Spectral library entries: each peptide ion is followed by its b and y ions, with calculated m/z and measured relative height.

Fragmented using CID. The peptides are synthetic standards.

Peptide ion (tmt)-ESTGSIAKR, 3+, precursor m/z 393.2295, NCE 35
pico 152.111 intens. 10 = y2^2
pico 175.119 intens. 300 = y1
pico 187.629 intens. 50 = y3^2
pico 244.171 intens. 130 = y4^2
pico 287.687 intens. 130 = y5^2
pico 303.214 intens. 200 = y2
pico 316.198 intens. 220 = y6^2
pico 359.213 intens. 150 = b1
pico 366.722 intens. 200 = y7^2
pico 374.251 intens. 999 = y3
pico 410.238 intens. 70 = y8^2
pico 446.245 intens. 120 = b2
pico 487.335 intens. 290 = y4
pico 502.285 intens. 180 = b8^2
pico 547.292 intens. 110 = b3
pico 574.367 intens. 90 = y5
pico 604.314 intens. 230 = b4
pico 631.389 intens. 90 = y6
pico 691.346 intens. 280 = b5
pico 804.430 intens. 40 = b6
pico 875.467 intens. 20 = b7

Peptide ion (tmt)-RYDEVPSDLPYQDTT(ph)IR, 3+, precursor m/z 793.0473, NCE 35
pico 288.203 intens. 100 = y2
pico 332.684 intens. 210 = b3^2
pico 386.271 intens. 20 = b1
pico 397.206 intens. 100 = b4^2
pico 446.740 intens. 100 = b5^2
pico 488.710 intens. 70 = y7^2
pico 495.266 intens. 20 = b6^2
pico 537.237 intens. 120 = y8^2
pico 538.782 intens. 60 = b7^2
pico 549.335 intens. 10 = b2
pico 570.265 intens. 60 = y4
pico 593.779 intens. 130 = y9^2
pico 596.296 intens. 999 = b8^2
pico 651.292 intens. 40 = y10^2
pico 652.838 intens. 549 = b9^2
pico 664.362 intens. 90 = b3
pico 685.292 intens. 90 = y5
pico 694.808 intens. 60 = y11^2
pico 701.364 intens. 120 = b10^2
pico 743.335 intens. 400 = y12^2
pico 782.896 intens. 50 = b11^2
pico 813.350 intens. 10 = y6
pico 846.925 intens. 70 = b12^2
pico 857.390 intens. 20 = y14^2
pico 892.473 intens. 150 = b5
pico 904.439 intens. 569 = b13^2
pico 914.904 intens. 20 = y15^2
pico 954.962 intens. 50 = b14^2
pico 976.414 intens. 110 = y7
pico 989.525 intens. 20 = b6
pico 996.435 intens. 549 = y16^2
pico 1045.469 intens. 40 = b15^2
pico 1073.466 intens. 230 = y8
pico 1076.557 intens. 30 = b7
pico 1102.011 intens. 60 = b16^2
pico 1186.550 intens. 170 = y9
pico 1191.584 intens. 100 = b8
pico 1304.668 intens. 100 = b9
pico 1388.609 intens. 20 = y11
pico 1485.662 intens. 30 = y12
pico 1713.773 intens. 10 = y14

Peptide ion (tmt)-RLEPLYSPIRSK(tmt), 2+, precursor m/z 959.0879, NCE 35
pico 376.276 intens. 40 = y1
pico 386.271 intens. 160 = b1
pico 463.308 intens. 40 = y2
pico 499.355 intens. 90 = b2
pico 619.409 intens. 20 = y3
pico 628.398 intens. 480 = b3
pico 645.393 intens. 50 = y9^2
pico 727.938 intens. 130 = b10^2
pico 732.493 intens. 10 = y4
pico 766.456 intens. 30 = y11^2
pico 771.454 intens. 140 = b11^2
pico 829.546 intens. 60 = y5
pico 838.535 intens. 30 = b5
pico 916.578 intens. 100 = y6
pico 1001.598 intens. 40 = b6
pico 1079.641 intens. 40 = y7
pico 1088.630 intens. 50 = b7
pico 1192.725 intens. 10 = y8
pico 1289.778 intens. 999 = y9
pico 1298.767 intens. 20 = b9
pico 1418.820 intens. 80 = y10
pico 1454.868 intens. 20 = b10
pico 1531.905 intens. 190 = y11
pico 1541.900 intens. 20 = b11

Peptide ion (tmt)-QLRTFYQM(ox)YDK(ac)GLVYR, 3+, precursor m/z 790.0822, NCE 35
pico 314.211 intens. 50 = b3^2
pico 338.182 intens. 50 = y2
pico 358.229 intens. 30 = b1
pico 364.734 intens. 30 = b4^2
pico 437.251 intens. 70 = y3
pico 438.269 intens. 30 = b5^2
pico 471.313 intens. 40 = b2
pico 519.800 intens. 80 = b6^2
pico 528.280 intens. 30 = y8^2
pico 550.335 intens. 20 = y4
pico 583.830 intens. 380 = b7^2
pico 607.356 intens. 150 = y5
pico 627.414 intens. 50 = b3
pico 657.347 intens. 90 = b8^2
pico 728.462 intens. 50 = b4
pico 738.879 intens. 80 = b9^2
pico 747.358 intens. 390 = y11^2
pico 777.462 intens. 999 = y6
pico 796.392 intens. 50 = b10^2
pico 875.530 intens. 60 = b5
pico 881.445 intens. 80 = b11^2
pico 892.489 intens. 180 = y7
pico 909.956 intens. 230 = b12^2
pico 949.467 intens. 40 = y14^2
pico 966.498 intens. 60 = b13^2
pico 1006.009 intens. 130 = y15^2
pico 1016.032 intens. 240 = b14^2
pico 1038.593 intens. 70 = b6
pico 1055.552 intens. 180 = y8
pico 1097.564 intens. 120 = b15^2
pico 1166.652 intens. 30 = b7
pico 1202.587 intens. 40 = y9
pico 1313.687 intens. 20 = b8
pico 1591.778 intens. 10 = b10

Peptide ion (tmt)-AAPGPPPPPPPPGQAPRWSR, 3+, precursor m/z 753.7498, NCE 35
pico 301.207 intens. 105 = b1
pico 372.244 intens. 210 = b2
pico 526.319 intens. 526 = b4
pico 527.781 intens. 105 = y9^2
pico 576.307 intens. 53 = y10^2
pico 623.371 intens. 105 = b5
pico 624.833 intens. 158 = y11^2
pico 673.360 intens. 263 = y12^2
pico 720.424 intens. 210 = b6
pico 721.886 intens. 946 = y13^2
pico 770.413 intens. 210 = y14^2
pico 772.421 intens. 53 = y6
pico 817.477 intens. 105 = b7
pico 818.939 intens. 158 = y15^2
pico 867.465 intens. 210 = y16^2
pico 895.976 intens. 105 = y17^2
pico 900.480 intens. 263 = y7
pico 906.510 intens. 105 = b17^2
pico 944.502 intens. 999 = y18^2
pico 980.021 intens. 158 = y19^2
pico 1043.065 intens. 105 = b19^2
pico 1151.607 intens. 53 = y10
pico 1248.660 intens. 105 = y11

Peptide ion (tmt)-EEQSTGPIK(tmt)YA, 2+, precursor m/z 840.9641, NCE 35
pico 359.213 intens. 120 = b1
pico 488.255 intens. 190 = b2
pico 489.795 intens. 40 = y7^2
pico 533.311 intens. 10 = y8^2
pico 597.340 intens. 10 = y9^2
pico 610.376 intens. 190 = y3
pico 616.314 intens. 160 = b3
pico 703.346 intens. 130 = b4
pico 714.909 intens. 999 = b9^2
pico 723.460 intens. 50 = y4
pico 796.440 intens. 639 = b10^2
pico 804.394 intens. 190 = b5
pico 820.513 intens. 230 = y5
pico 861.415 intens. 90 = b6
pico 877.534 intens. 260 = y6
pico 958.468 intens. 20 = b7
pico 978.582 intens. 130 = y7
pico 1065.614 intens. 160 = y8
pico 1071.552 intens. 130 = b8
pico 1193.673 intens. 100 = y9
pico 1322.715 intens. 90 = y10

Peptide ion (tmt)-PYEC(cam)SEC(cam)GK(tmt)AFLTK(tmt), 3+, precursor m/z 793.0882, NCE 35
pico 376.276 intens. 493 = y1
pico 477.323 intens. 452 = y2
pico 490.286 intens. 178 = b2
pico 583.389 intens. 178 = y6^2
pico 590.407 intens. 383 = y3
pico 611.900 intens. 315 = y7^2
pico 619.329 intens. 493 = b3
pico 691.915 intens. 397 = y8^2
pico 737.476 intens. 657 = y4
pico 756.436 intens. 274 = y9^2
pico 779.360 intens. 123 = b4
pico 785.376 intens. 575 = b9^2
pico 799.952 intens. 123 = y10^2
pico 808.513 intens. 493 = y5
pico 820.894 intens. 821 = b10^2
pico 866.392 intens. 137 = b5
pico 879.968 intens. 999 = y11^2
pico 894.428 intens. 931 = b11^2
pico 944.489 intens. 397 = y12^2
pico 950.971 intens. 643 = b12^2
pico 995.434 intens. 356 = b6
pico 1001.494 intens. 342 = b13^2
pico 1026.021 intens. 383 = y13^2
pico 1155.465 intens. 96 = b7
pico 1165.771 intens. 14 = y6
pico 1212.486 intens. 82 = b8
pico 1222.792 intens. 55 = y7
pico 1382.823 intens. 41 = y8
pico 1569.744 intens. 14 = b9